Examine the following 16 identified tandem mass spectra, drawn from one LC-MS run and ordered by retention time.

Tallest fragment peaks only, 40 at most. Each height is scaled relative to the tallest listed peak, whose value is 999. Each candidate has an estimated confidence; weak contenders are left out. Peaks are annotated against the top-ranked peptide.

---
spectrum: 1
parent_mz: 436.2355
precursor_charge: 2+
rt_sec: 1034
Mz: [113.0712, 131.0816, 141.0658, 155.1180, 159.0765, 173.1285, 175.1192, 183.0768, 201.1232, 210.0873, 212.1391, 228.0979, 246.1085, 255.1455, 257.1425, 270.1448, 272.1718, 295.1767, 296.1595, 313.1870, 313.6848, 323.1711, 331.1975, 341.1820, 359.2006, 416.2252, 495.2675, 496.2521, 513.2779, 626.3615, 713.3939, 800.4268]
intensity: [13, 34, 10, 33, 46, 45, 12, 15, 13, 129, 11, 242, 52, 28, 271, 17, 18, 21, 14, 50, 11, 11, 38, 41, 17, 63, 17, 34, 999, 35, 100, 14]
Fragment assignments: 175.1192 = y1 +R, 272.1718 = y2 +P, 416.2252 = y4 +GS, 257.1425 = y5 2+ +P, 626.3615 = y6 +L, 313.6848 = y6 2+, 713.3939 = y7 +S, 800.4268 = y8 +S, 159.0765 = b2 +AS, 246.1085 = b3 +S, 255.1455 = y2-NH3, 496.2521 = y5-NH3, 141.0658 = b2-H2O, 228.0979 = b3-H2O, 341.1820 = b4-H2O, 131.0816 = a2, 173.1285 = int SL-CO, 201.1232 = int SL
Candidate peptides: {"ASSLPGSPR": "firm, 99%"}
Precursor error: +0.6 ppm
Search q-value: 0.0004
Order not fixed by the main ion series: G6-S7

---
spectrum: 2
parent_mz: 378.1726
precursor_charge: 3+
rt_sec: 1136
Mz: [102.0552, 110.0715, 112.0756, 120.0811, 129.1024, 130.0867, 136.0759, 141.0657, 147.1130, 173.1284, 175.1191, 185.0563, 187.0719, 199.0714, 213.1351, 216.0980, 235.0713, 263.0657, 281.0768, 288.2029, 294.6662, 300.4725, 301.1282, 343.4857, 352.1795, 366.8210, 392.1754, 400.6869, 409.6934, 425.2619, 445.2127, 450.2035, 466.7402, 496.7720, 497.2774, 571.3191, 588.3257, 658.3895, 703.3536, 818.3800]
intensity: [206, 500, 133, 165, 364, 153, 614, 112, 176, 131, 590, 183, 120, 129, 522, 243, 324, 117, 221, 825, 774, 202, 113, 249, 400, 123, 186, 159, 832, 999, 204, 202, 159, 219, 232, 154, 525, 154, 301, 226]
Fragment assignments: 175.1191 = y1 +R, 288.2029 = y2 +L, 425.2619 = y3 +H, 213.1351 = y3 2+, 588.3257 = y4 +Y, 294.6662 = y4 2+, 703.3536 = y5 +D, 352.1795 = y5 2+, 818.3800 = y6 +D, 409.6934 = y6 2+, 445.2127 = y7 2+ +A, 400.6869 = y6-H2O 2+, 216.0980 = a2, 187.0719 = int AD, 301.1282 = int YH, 102.0552 = imm E, 110.0715 = imm H, 136.0759 = imm Y
Candidate peptides: {"NEADDYHLR": "firm, 99%"}
Precursor error: +1.3 ppm
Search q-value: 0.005
Order not fixed by the main ion series: N1-E2

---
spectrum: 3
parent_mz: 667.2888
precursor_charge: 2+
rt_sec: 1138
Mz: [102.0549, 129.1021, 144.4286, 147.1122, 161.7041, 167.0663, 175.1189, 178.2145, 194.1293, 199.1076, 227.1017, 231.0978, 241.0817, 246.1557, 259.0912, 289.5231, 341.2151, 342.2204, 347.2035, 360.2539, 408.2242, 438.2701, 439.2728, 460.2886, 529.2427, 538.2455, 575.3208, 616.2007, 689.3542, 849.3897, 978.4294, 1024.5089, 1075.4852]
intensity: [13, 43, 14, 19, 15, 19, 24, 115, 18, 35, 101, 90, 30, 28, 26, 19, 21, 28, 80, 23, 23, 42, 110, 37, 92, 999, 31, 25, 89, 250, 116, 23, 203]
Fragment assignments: 175.1189 = y1 +R, 246.1557 = y2 +A, 347.2035 = y3 +T, 460.2886 = y4 +I, 575.3208 = y5 +D, 689.3542 = y6 +N, 849.3897 = y7 +C[Carbamidomethyl], 978.4294 = y8 +E, 1075.4852 = y9 +P, 538.2455 = y9 2+, 259.0912 = b2 +EE, 529.2427 = y9-H2O 2+, 241.0817 = b2-H2O, 102.0549 = a1, 231.0978 = a2, 199.1076 = int EP-CO, 227.1017 = int EP, 616.2007 = int PEC[Carbamidomethyl]ND
Candidate peptides: {"EEPEC[Carbamidomethyl]NDITAR": "firm, 99%"}
Precursor error: +1.1 ppm
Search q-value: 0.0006
Order not fixed by the main ion series: none

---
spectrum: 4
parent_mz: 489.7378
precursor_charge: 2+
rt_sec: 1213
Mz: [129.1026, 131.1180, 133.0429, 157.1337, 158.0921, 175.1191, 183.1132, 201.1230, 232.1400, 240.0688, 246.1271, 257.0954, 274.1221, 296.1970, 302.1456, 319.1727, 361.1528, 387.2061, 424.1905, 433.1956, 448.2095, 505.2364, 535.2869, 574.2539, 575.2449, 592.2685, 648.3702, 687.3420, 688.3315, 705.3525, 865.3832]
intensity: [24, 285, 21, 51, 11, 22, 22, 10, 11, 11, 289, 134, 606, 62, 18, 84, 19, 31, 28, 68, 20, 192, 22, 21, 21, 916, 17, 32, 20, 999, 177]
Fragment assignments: 175.1191 = y1 +R, 232.1400 = y2 +G, 319.1727 = y3 +S, 505.2364 = y5 +GE, 592.2685 = y6 +S, 705.3525 = y7 +I, 865.3832 = y8 +C[Carbamidomethyl], 433.1956 = y8 2+, 274.1221 = b2 +LC[Carbamidomethyl], 387.2061 = b3 +I, 158.0921 = y1-NH3, 302.1456 = y3-NH3, 574.2539 = y6-H2O, 575.2449 = y6-NH3, 687.3420 = y7-H2O, 688.3315 = y7-NH3, 424.1905 = y8-H2O 2+, 246.1271 = a2, 183.1132 = int IS-H2O, 201.1230 = int IS, 361.1528 = int C[Carbamidomethyl]IS, 133.0429 = imm C(cam)
Candidate peptides: {"LC[Carbamidomethyl]ISGESGR": "firm, 99%"}
Precursor error: +1.0 ppm
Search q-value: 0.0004
Order not fixed by the main ion series: G5-E6

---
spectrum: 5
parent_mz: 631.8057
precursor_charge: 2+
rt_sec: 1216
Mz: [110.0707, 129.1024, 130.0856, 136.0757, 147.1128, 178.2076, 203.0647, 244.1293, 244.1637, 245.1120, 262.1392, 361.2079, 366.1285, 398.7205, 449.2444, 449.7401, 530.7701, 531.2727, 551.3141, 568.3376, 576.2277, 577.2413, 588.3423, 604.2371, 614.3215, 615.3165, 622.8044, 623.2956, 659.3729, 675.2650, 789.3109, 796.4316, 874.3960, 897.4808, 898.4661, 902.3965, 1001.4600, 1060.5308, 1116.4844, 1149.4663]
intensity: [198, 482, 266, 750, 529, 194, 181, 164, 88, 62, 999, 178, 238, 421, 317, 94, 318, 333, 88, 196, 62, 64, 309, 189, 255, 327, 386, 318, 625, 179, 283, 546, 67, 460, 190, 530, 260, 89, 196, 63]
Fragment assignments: 147.1128 = y1 +K, 262.1392 = y2 +D, 361.2079 = y3 +V, 588.3423 = y5 +NL, 659.3729 = y6 +A, 796.4316 = y7 +H, 398.7205 = y7 2+, 897.4808 = y8 +T, 449.2444 = y8 2+, 1060.5308 = y9 +Y, 530.7701 = y9 2+, 203.0647 = b2 +SD, 366.1285 = b3 +Y, 604.2371 = b5 +TH, 675.2650 = b6 +A, 789.3109 = b7 +N, 902.3965 = b8 +L, 1001.4600 = b9 +V, 1116.4844 = b10 +D, 129.1024 = y1-H2O, 130.0856 = y1-NH3, 244.1293 = y2-H2O, 245.1120 = y2-NH3, 874.3960 = a8, 622.8044 = parent-H2O 2+, 623.2956 = parent-NH3 2+, 110.0707 = imm H, 136.0757 = imm Y, 449.7401 = y8 2+ 13C, 531.2727 = y9 2+ 13C
Candidate peptides: {"SDYTHANLVDK": "firm, 99%"}
Precursor error: +2.3 ppm
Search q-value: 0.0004
Order not fixed by the main ion series: S1-D2

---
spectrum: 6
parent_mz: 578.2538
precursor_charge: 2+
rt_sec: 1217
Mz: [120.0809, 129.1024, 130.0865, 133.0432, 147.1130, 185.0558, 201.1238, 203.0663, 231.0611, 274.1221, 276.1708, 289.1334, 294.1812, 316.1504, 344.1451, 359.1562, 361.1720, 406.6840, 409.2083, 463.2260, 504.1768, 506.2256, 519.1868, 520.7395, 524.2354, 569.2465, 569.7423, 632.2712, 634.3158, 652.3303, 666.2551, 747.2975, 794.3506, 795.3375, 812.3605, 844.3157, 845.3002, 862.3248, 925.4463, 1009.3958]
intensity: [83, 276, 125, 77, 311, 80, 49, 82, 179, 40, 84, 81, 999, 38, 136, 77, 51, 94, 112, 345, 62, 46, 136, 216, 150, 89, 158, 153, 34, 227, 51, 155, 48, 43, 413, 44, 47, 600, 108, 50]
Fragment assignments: 147.1130 = y1 +K, 294.1812 = y2 +F, 409.2083 = y3 +D, 524.2354 = y4 +D, 652.3303 = y5 +K, 812.3605 = y6 +C[Carbamidomethyl], 406.6840 = y6 2+, 925.4463 = y7 +L, 463.2260 = y7 2+, 520.7395 = y8 2+ +D, 231.0611 = b2 +DD, 344.1451 = b3 +L, 504.1768 = b4 +C[Carbamidomethyl], 632.2712 = b5 +K, 747.2975 = b6 +D, 862.3248 = b7 +D, 1009.3958 = b8 +F, 129.1024 = y1-H2O, 130.0865 = y1-NH3, 276.1708 = y2-H2O, 506.2256 = y4-H2O, 634.3158 = y5-H2O, 794.3506 = y6-H2O, 795.3375 = y6-NH3, 844.3157 = b7-H2O, 845.3002 = b7-NH3, 203.0663 = a2, 316.1504 = a3, 569.2465 = parent-H2O 2+, 569.7423 = parent-NH3 2+, 274.1221 = int LC[Carbamidomethyl], 289.1334 = int C[Carbamidomethyl]K, 359.1562 = int KDD, 519.1868 = int C[Carbamidomethyl]KDD, 120.0809 = imm F, 133.0432 = imm C(cam)
Candidate peptides: {"DDLC[Carbamidomethyl]KDDFK": "firm, 99%"}
Precursor error: +1.4 ppm
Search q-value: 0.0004
Order not fixed by the main ion series: none

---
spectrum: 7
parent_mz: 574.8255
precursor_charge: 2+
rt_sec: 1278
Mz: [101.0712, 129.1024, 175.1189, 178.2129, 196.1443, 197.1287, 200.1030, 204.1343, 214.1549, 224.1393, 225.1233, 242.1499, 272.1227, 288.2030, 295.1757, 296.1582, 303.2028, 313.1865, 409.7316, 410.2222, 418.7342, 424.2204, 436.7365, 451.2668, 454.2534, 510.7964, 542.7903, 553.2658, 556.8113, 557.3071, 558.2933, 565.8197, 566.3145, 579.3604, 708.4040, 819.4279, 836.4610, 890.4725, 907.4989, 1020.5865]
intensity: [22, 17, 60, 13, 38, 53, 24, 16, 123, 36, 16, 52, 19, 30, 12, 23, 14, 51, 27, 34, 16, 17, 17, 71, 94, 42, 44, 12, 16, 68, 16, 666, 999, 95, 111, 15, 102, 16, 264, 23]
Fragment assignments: 175.1189 = y1 +R, 288.2030 = y2 +L, 451.2668 = y3 +Y, 579.3604 = y4 +K, 708.4040 = y5 +E, 836.4610 = y6 +Q, 418.7342 = y6 2+, 907.4989 = y7 +A, 454.2534 = y7 2+, 1020.5865 = y8 +L, 510.7964 = y8 2+, 242.1499 = b2 +QL, 313.1865 = b3 +A, 819.4279 = y6-NH3, 409.7316 = y6-H2O 2+, 410.2222 = y6-NH3 2+, 890.4725 = y7-NH3, 224.1393 = b2-H2O, 225.1233 = b2-NH3, 295.1757 = b3-H2O, 296.1582 = b3-NH3, 424.2204 = b4-NH3, 553.2658 = b5-NH3, 101.0712 = a1, 214.1549 = a2, 565.8197 = parent-H2O 2+, 566.3145 = parent-NH3 2+, 200.1030 = int AQ
Candidate peptides: {"QLAQEKYLR": "firm, 99%"}
Precursor error: +1.3 ppm
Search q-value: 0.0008
Order not fixed by the main ion series: none

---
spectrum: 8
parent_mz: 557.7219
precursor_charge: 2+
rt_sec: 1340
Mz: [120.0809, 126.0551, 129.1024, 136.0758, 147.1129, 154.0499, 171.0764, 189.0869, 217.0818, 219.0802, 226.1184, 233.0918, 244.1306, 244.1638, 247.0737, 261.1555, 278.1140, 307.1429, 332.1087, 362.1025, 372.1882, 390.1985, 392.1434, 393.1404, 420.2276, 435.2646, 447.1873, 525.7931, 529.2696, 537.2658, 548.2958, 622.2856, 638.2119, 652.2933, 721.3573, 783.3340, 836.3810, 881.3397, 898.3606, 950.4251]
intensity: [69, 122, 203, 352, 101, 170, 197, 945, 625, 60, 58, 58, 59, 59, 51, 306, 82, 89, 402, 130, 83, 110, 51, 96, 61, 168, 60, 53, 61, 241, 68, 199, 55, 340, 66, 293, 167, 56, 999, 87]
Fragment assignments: 147.1129 = y1 +K, 261.1555 = y2 +N, 390.1985 = y3 +E, 537.2658 = y4 +F, 652.2933 = y5 +D, 783.3340 = y6 +M, 898.3606 = y7 +D, 217.0818 = b2 +SE, 332.1087 = b3 +D, 129.1024 = y1-H2O, 244.1306 = y2-NH3, 372.1882 = y3-H2O, 881.3397 = y7-NH3, 189.0869 = a2, 219.0802 = int DM-CO, 247.0737 = int DM, 362.1025 = int DMD, 392.1434 = int DFE, 120.0809 = imm F
Candidate peptides: {"SEDMDFENK": "firm, 99%"}
Precursor error: +0.7 ppm
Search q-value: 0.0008
Order not fixed by the main ion series: S1-E2
Probably mixed in: YNDVSDLC[Carbamidomethyl]K (2+, m/z 557.25): 278.1140 = b2, 307.1429 = y2, 393.1404 = b3, 420.2276 = y3, 622.2856 = y5, 721.3573 = y6, 836.3810 = y7, 950.4251 = y8

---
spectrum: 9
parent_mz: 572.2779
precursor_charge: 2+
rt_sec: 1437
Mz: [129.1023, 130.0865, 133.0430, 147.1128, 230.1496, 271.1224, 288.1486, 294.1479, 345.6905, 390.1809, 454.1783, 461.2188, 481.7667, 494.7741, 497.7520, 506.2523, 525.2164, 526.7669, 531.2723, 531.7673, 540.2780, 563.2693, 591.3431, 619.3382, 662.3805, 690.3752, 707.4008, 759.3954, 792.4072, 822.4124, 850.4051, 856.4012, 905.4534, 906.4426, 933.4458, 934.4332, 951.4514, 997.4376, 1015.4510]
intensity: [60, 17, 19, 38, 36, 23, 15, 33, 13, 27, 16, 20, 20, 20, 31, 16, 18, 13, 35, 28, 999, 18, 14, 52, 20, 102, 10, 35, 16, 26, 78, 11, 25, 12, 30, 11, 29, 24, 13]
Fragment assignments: 147.1128 = y1 +K, 294.1479 = y2 +M[Oxidation], 454.1783 = y3 +C[Carbamidomethyl], 525.2164 = y4 +A, 856.4012 = y7 +AFL, 288.1486 = b2 +MR, 506.2523 = b4 +AF, 619.3382 = b5 +L, 690.3752 = b6 +A, 345.6905 = b6 2+, 850.4051 = b7 +C[Carbamidomethyl], 997.4376 = b8 +M[Oxidation], 129.1023 = y1-H2O, 130.0865 = y1-NH3, 230.1496 = y2-CH4SO, 390.1809 = y3-CH4SO, 461.2188 = y4-CH4SO, 792.4072 = y7-CH4SO, 271.1224 = b2-NH3, 933.4458 = b8-CH4SO, 591.3431 = a5, 662.3805 = a6, 822.4124 = a7, 540.2780 = parent-CH4SO 2+, 563.2693 = parent-H2O 2+, 133.0430 = imm C(cam), 934.4332 = b8-CH4SO 13C
Candidate peptides: {"MRAFLAC[Carbamidomethyl]M[Oxidation]K": "firm, 99%"}
Precursor error: +1.2 ppm
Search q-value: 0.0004
Order not fixed by the main ion series: M1-R2, A3-F4

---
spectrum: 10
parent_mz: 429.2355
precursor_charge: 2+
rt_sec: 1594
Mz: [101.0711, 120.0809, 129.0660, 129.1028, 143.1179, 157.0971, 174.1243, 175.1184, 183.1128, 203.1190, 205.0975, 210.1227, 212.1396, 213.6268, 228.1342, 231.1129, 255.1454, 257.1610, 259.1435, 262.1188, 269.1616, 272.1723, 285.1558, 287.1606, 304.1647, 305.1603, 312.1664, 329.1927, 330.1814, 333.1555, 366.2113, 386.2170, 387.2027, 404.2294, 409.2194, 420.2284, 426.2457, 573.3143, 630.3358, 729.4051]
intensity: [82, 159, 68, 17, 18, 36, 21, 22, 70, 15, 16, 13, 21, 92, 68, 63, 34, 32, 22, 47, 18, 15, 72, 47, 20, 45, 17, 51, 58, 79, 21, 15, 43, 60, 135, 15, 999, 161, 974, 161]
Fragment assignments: 175.1184 = y1 +R, 272.1723 = y2 +P, 329.1927 = y3 +G, 426.2457 = y4 +P, 213.6268 = y4 2+, 573.3143 = y5 +F, 287.1606 = y5 2+, 630.3358 = y6 +G, 729.4051 = y7 +V, 129.0660 = b2 +GA, 228.1342 = b3 +V, 285.1558 = b4 +G, 255.1454 = y2-NH3, 312.1664 = y3-NH3, 409.2194 = y4-NH3, 210.1227 = b3-H2O, 101.0711 = a2, 257.1610 = a4, 420.2284 = parent-H2O 2+, 129.1028 = int VG-CO, 157.0971 = int VG, 205.0975 = int GF, 304.1647 = int VGF, 120.0809 = imm F
Candidate peptides: {"GAVGFPGPR": "firm, 99%"}
Precursor error: +1.1 ppm
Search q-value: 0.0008
Order not fixed by the main ion series: G1-A2

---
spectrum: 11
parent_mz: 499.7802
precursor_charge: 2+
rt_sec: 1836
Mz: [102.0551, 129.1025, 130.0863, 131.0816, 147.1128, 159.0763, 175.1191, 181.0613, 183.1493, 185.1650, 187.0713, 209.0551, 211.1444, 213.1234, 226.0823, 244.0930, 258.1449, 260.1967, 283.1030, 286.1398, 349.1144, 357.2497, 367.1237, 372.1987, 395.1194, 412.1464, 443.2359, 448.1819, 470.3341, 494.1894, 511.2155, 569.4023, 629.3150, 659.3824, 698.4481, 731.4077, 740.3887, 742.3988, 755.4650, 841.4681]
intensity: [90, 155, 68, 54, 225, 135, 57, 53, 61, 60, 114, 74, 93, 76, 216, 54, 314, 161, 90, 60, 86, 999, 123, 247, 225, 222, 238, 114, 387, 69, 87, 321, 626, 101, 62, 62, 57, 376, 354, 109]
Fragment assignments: 147.1128 = y1 +K, 260.1967 = y2 +L, 357.2497 = y3 +P, 470.3341 = y4 +L, 569.4023 = y5 +V, 698.4481 = y6 +E, 755.4650 = y7 +G, 244.0930 = b2 +EN, 129.1025 = y1-H2O, 130.0863 = y1-NH3, 226.0823 = b2-H2O, 283.1030 = b3-H2O, 412.1464 = b4-H2O, 511.2155 = b5-H2O, 102.0551 = a1, 159.0763 = int GE-CO, 183.1493 = int LP-CO, 187.0713 = int GE, 211.1444 = int LP, 286.1398 = int GEV
Candidate peptides: {"ENGEVLPLK": "firm, 99%"}
Precursor error: +1.4 ppm
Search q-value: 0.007
Order not fixed by the main ion series: E1-N2

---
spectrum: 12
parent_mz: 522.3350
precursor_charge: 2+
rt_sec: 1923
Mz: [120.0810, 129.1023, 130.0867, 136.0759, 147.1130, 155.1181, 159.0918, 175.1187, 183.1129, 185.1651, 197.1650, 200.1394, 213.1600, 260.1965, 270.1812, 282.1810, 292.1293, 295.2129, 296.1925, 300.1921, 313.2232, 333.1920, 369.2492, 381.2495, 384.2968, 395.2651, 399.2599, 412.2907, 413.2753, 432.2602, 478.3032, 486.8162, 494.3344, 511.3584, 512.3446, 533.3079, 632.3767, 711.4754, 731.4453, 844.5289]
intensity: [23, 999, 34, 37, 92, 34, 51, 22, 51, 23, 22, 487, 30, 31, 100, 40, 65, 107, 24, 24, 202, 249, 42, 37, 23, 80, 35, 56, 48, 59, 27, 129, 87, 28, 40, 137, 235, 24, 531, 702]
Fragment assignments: 147.1130 = y1 +K, 333.1920 = y2 +W, 432.2602 = y3 +V, 533.3079 = y4 +T, 632.3767 = y5 +V, 731.4453 = y6 +V, 844.5289 = y7 +I, 486.8162 = y8 2+ +K, 200.1394 = b2 +AK, 313.2232 = b3 +I, 412.2907 = b4 +V, 511.3584 = b5 +V, 711.4754 = b7 +TV, 129.1023 = y1-H2O, 130.0867 = y1-NH3, 478.3032 = y8-NH3 2+, 183.1129 = b2-NH3, 295.2129 = b3-H2O, 395.2651 = b4-NH3, 494.3344 = b5-NH3, 384.2968 = a4, 185.1651 = int IV-CO, 213.1600 = int IV, 282.1810 = int VVT-H2O, 300.1921 = int VVT, 399.2599 = int VVTV, 413.2753 = int IVVT, 159.0918 = imm W
Candidate peptides: {"AKIVVTVWK": "firm, 99%"}
Precursor error: +1.5 ppm
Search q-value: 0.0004
Order not fixed by the main ion series: none

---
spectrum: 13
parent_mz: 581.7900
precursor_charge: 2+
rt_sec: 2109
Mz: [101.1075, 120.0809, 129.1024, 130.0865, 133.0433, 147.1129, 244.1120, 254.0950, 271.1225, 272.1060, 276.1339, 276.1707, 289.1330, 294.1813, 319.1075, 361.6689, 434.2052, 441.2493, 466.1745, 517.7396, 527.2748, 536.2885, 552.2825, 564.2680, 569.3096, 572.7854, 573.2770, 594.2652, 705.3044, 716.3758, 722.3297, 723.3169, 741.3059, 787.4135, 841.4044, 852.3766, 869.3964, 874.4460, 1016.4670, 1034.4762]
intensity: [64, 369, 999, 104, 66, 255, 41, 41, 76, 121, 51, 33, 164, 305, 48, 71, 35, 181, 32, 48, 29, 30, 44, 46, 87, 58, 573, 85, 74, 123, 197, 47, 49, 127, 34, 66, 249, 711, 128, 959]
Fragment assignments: 147.1129 = y1 +K, 294.1813 = y2 +F, 441.2493 = y3 +F, 569.3096 = y4 +Q, 716.3758 = y5 +F, 787.4135 = y6 +A, 874.4460 = y7 +S, 1034.4762 = y8 +C[Carbamidomethyl], 517.7396 = y8 2+, 289.1330 = b2 +KC[Carbamidomethyl], 594.2652 = b5 +SAF, 722.3297 = b6 +Q, 361.6689 = b6 2+, 869.3964 = b7 +F, 1016.4670 = b8 +F, 129.1024 = y1-H2O, 130.0865 = y1-NH3, 276.1707 = y2-H2O, 552.2825 = y4-NH3, 271.1225 = b2-H2O, 272.1060 = b2-NH3, 705.3044 = b6-NH3, 852.3766 = b7-NH3, 101.1075 = a1, 841.4044 = a7, 572.7854 = parent-H2O 2+, 573.2770 = parent-NH3 2+, 276.1339 = int FQ, 319.1075 = int C[Carbamidomethyl]SA, 434.2052 = int SAFQ, 466.1745 = int C[Carbamidomethyl]SAF, 120.0809 = imm F, 133.0433 = imm C(cam)
Candidate peptides: {"KC[Carbamidomethyl]SAFQFFK": "firm, 99%"}
Precursor error: +1.2 ppm
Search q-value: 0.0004
Order not fixed by the main ion series: none

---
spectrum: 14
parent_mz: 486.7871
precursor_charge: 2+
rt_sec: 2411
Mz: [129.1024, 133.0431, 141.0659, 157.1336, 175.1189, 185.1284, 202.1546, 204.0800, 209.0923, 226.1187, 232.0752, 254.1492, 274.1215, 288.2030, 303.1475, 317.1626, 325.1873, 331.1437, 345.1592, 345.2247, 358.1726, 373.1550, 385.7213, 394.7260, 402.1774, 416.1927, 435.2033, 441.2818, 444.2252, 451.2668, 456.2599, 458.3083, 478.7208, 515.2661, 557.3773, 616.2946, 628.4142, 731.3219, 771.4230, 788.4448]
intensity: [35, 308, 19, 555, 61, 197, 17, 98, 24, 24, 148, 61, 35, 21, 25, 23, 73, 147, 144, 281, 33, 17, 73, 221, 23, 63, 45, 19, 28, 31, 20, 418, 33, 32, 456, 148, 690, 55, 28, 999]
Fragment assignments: 175.1189 = y1 +R, 288.2030 = y2 +L, 345.2247 = y3 +G, 458.3083 = y4 +L, 557.3773 = y5 +V, 628.4142 = y6 +A, 788.4448 = y7 +C[Carbamidomethyl], 394.7260 = y7 2+, 451.2668 = y8 2+ +L, 185.1284 = b2 +AL, 345.1592 = b3 +C[Carbamidomethyl], 416.1927 = b4 +A, 515.2661 = b5 +V, 441.2818 = y4-NH3, 771.4230 = y7-NH3, 157.1336 = a2, 317.1626 = a3, 204.0800 = int C[Carbamidomethyl]A-CO, 232.0752 = int C[Carbamidomethyl]A, 274.1215 = int LC[Carbamidomethyl], 331.1437 = int C[Carbamidomethyl]AV, 444.2252 = int LC[Carbamidomethyl]AV, 133.0431 = imm C(cam)
Candidate peptides: {"ALC[Carbamidomethyl]AVLGLR": "firm, 99%"}
Precursor error: +1.1 ppm
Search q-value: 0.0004
Order not fixed by the main ion series: none

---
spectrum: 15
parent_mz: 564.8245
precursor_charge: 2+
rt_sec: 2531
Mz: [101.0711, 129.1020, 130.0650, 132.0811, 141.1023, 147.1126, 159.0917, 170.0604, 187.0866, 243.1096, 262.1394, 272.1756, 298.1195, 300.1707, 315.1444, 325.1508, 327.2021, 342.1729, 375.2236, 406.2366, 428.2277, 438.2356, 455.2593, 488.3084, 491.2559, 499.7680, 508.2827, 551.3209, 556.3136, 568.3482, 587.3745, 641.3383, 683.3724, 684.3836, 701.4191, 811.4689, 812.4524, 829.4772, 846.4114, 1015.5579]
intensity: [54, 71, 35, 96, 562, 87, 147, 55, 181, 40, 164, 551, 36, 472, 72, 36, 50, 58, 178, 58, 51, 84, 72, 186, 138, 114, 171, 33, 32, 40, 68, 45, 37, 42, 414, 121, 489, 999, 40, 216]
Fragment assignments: 147.1126 = y1 +K, 262.1394 = y2 +D, 375.2236 = y3 +L, 488.3084 = y4 +L, 587.3745 = y5 +V, 701.4191 = y6 +N, 829.4772 = y7 +Q, 1015.5579 = y8 +W, 508.2827 = y8 2+, 300.1707 = b2 +LW, 428.2277 = b3 +Q, 641.3383 = b5 +NV, 129.1020 = y1-H2O, 811.4689 = y7-H2O, 812.4524 = y7-NH3, 406.2366 = y7-H2O 2+, 499.7680 = y8-NH3 2+, 272.1756 = a2, 556.3136 = parent-NH3 2+, 243.1096 = int QN, 315.1444 = int WQ, 327.2021 = int NVL, 342.1729 = int QNV, 455.2593 = int QNVL, 101.0711 = imm Q, 159.0917 = imm W
Candidate peptides: {"LWQNVLLDK": "firm, 99%"}
Precursor error: +0.5 ppm
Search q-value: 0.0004
Order not fixed by the main ion series: none

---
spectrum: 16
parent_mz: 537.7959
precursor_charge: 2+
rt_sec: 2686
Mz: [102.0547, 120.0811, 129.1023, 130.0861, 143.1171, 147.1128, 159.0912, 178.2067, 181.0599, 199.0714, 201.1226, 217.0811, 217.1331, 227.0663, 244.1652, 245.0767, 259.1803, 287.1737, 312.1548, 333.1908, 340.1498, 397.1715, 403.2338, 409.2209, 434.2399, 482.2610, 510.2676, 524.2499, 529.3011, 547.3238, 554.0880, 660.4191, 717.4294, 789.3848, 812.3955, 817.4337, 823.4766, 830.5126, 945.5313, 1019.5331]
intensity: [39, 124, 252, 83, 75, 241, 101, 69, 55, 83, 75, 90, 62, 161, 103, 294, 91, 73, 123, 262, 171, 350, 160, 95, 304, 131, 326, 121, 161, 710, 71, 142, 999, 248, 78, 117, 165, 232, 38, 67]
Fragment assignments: 147.1128 = y1 +K, 333.1908 = y2 +W, 434.2399 = y3 +T, 547.3238 = y4 +L, 717.4294 = y6 +GI, 830.5126 = y7 +I, 945.5313 = y8 +D, 245.0767 = b2 +ED, 129.1023 = y1-H2O, 130.0861 = y1-NH3, 227.0663 = b2-H2O, 340.1498 = b3-H2O, 397.1715 = b4-H2O, 102.0547 = a1, 217.0811 = a2, 159.0912 = imm W
Candidate peptides: {"EDIGILTWK": "firm, 99%"}
Precursor error: +1.4 ppm
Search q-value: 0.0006
Order not fixed by the main ion series: G4-I5

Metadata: Synthetic tryptic peptide pools, 1 h LC gradient, Orbitrap Fusion Lumos, DDA with HCD, ion trap CID, ETD fragmentation methods. Experimental condition: run type: standard; material: synthetic tryptic peptide pool. How were the ions fragmented? By HCD. Origin: chemical peptide synthesis.